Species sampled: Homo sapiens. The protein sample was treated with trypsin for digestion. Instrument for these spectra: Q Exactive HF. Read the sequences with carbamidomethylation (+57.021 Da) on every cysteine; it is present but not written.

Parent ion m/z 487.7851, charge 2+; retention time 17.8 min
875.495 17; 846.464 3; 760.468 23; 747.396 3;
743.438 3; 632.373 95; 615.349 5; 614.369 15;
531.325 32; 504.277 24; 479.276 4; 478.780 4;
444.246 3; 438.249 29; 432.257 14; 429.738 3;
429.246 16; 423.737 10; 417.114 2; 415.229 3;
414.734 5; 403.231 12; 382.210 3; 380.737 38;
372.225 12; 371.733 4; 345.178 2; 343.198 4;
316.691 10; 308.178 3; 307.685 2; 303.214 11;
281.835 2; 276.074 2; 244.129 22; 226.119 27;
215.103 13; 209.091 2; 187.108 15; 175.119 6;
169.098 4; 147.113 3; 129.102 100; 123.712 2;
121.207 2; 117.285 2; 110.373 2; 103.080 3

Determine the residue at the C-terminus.
Lysine (K)

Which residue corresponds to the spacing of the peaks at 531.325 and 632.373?
The gap amounts to 101.048; the matching residue is threonine (T) at residue mass 101.048.

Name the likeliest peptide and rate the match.
VDKTVERK - 0.99

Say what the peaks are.
y1-H2O	129.102
y1	147.113
a2	187.108
b2	215.103
internal-DK	244.129
y2	303.214
y5-H2O^2	307.685
y5-NH3^2	308.178
y5^2	316.691
b3	343.198
internal-DKT	345.178
y6-H2O^2	371.733
y6-NH3^2	372.225
y6^2	380.737
b7^2	414.734
y3-NH3	415.229
y7-H2O^2	429.246
y7-NH3^2	429.738
y3	432.257
y7^2	438.249
b4	444.246
precursor-H2O^2	478.780
precursor-NH3^2	479.276
y4	531.325
y5-H2O	614.369
y5-NH3	615.349
y5	632.373
y6-NH3	743.438
y6	760.468
y7	875.495

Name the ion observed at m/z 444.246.
The ion at m/z 444.246 is b4, corresponding to the first 4 residues (VDKT), charge 1+.

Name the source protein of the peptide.
Immunoglobulin heavy constant gamma 2 (IGHG2, P01859), residues 94 to 101.

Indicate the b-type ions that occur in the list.
b2, b3, b4 and b7.

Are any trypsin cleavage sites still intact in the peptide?
2: after K3 and R7.